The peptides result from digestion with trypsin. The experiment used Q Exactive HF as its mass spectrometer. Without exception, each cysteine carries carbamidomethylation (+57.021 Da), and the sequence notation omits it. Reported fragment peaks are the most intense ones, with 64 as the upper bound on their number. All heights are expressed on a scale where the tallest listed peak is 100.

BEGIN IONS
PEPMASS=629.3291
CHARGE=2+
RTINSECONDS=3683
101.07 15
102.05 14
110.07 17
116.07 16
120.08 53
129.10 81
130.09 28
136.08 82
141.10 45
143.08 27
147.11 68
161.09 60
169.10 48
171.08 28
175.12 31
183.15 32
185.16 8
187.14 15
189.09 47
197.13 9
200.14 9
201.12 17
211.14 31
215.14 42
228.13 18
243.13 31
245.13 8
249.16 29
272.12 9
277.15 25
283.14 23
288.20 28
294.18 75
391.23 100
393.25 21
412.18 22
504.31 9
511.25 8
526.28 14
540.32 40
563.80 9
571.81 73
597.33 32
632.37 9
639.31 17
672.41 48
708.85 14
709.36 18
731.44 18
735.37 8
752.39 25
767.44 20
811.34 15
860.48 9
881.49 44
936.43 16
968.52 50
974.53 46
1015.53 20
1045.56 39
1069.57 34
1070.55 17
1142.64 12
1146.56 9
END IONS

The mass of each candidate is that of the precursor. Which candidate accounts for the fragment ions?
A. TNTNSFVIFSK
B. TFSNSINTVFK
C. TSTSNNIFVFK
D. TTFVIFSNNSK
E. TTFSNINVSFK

C, which is TSTSNNIFVFK.

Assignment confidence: 99%
Fragment annotation: 120.08 = Imm-F, 129.10 = y1-H2O, 130.09 = y1-NH3, 147.11 = y1, 161.09 = a2, 171.08 = b2-H2O, 189.09 = b2, 272.12 = b3-H2O, 277.15 = y2-NH3, 294.18 = y2, 393.25 = y3, 526.28 = y9-H2O++, 540.32 = y4, 767.44 = y6, 881.49 = y7, 968.52 = y8, 1069.57 = y9
Apparently also in the isolation window: IPANEVQIPFK (2+), giving 211.14 = b2, 391.23 = y3, 632.37 = y5, 752.39 = b7, 974.53 = y8, 1045.56 = y9